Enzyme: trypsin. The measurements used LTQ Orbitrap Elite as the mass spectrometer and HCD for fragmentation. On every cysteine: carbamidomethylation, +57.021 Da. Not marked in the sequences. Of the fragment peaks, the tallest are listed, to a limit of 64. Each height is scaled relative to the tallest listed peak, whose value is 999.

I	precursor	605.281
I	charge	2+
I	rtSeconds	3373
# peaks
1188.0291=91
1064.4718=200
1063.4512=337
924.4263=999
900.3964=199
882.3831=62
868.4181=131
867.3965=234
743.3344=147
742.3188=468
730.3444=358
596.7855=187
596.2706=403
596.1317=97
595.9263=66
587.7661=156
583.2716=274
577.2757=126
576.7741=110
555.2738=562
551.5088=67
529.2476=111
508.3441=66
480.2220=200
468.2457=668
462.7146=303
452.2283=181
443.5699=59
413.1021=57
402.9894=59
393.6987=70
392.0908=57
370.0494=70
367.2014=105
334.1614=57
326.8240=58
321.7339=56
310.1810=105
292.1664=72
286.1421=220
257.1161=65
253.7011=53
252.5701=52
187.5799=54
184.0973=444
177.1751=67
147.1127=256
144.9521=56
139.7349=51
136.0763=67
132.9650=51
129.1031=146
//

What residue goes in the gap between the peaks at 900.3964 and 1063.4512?
The observed gap, 163.0548, agrees with the residue mass of tyrosine (Y), 163.0633.

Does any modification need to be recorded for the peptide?
Yep: succinylation on K2.

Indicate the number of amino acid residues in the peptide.
10 residues.

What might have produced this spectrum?
GK[Succinyl]GHFDTGYK
Conf.: confident, 99%

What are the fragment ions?
147.1127 is y1 +K | 310.1810 is y2 +Y | 367.2014 is y3 +G | 468.2457 is y4 +T | 583.2716 is y5 +D | 730.3444 is y6 +F | 867.3965 is y7 +H | 924.4263 is y8 +G | 462.7146 is y8^2 | 576.7741 is y9^2 +K[Succinyl] | 286.1421 is b2 +GK[Succinyl] | 480.2220 is b4 +GH | 742.3188 is b6 +FD | 900.3964 is b8 +TG | 1063.4512 is b9 +Y | 129.1031 is y1-H2O | 292.1664 is y2-H2O | 882.3831 is b8-H2O | 452.2283 is a4 | 596.2706 is parent-H2O^2 | 136.0763 is Y immonium | 577.2757 is y9^2 13C